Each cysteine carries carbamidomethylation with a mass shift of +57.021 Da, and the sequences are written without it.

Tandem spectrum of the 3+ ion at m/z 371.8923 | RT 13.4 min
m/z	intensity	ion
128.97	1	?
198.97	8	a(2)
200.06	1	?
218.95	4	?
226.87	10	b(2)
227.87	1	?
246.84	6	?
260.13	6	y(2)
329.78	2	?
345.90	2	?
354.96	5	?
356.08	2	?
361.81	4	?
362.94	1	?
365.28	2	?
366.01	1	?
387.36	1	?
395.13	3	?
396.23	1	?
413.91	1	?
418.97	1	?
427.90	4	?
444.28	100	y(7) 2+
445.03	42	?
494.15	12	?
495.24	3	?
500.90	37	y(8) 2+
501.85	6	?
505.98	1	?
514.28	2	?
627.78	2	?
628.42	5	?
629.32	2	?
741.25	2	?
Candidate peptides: {"LLNDRLEIK": "near certain"}
Precursor error: -0.3 ppm; Bond coverage: 3 of 8; Residues whose order the peaks leave open: N3-E7, I8-K9

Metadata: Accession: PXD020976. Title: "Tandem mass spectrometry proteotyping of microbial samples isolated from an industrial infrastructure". Digestion protease: trypsin. Measurements were performed with LTQ Orbitrap as the instrument. Fragments were measured at unit resolution, so match them within 0.5 m/z.